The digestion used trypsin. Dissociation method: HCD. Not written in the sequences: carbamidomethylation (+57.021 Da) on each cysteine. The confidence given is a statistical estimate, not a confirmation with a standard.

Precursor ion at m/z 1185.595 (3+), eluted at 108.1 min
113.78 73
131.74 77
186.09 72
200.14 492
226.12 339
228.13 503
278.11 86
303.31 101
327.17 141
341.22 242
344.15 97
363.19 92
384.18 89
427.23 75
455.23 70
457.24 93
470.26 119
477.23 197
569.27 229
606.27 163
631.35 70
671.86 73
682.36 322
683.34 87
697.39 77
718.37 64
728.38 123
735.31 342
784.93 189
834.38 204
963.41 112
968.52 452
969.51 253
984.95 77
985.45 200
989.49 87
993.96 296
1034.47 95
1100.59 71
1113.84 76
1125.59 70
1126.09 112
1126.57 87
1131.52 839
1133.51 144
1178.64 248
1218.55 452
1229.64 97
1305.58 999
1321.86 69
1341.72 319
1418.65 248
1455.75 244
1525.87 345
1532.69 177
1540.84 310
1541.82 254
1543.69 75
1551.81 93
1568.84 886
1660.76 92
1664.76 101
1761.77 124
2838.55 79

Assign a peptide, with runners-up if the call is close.
NILEQVDRPLYNLPQTGANISSPAEVEENSEK (0.99)

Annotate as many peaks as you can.
y12 (1305.58) | b13 (1568.84) | y10 (1131.52) | b2 (228.13) | a2 (200.14) | b8 (968.52) | y11 (1218.55) | y6 (735.31) | internal-PQ (226.12) | b11 (1341.72) | a13 (1540.84) | y19++ (993.96) | y13 (1418.65) | b10 (1178.64) | b12 (1455.75) | b3 (341.22) | internal-PQTGAN (569.27) | y7 (834.38) | y19-NH3++ (985.45) | y4 (477.23) | b13++ (784.93) | y14 (1532.69) | y5 (606.27) | internal-PQT (327.17) | b12++ (728.38) | b4 (470.26) | b20++ iso1 (1126.09) | y8 (963.41) | internal-TGAN (344.15) | y9 (1034.47) | b13-NH3 (1551.81) | y16 (1660.76) | y3 (363.19) | internal-YN (278.11) | y19-H2O++ (984.95) | b6 (697.39) | b20++ (1125.59)

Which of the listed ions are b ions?
b2, b3, b4, b6, b8, b10, b11, b12, b13 and b20.

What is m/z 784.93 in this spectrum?
The peak at m/z 784.93 is b13++: the first 13 residues (NILEQVDRPLYNL), charge 2+.

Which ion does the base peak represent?
It is y12 at m/z 1305.58: the last 12 residues (SSPAEVEENSEK), charge 1+.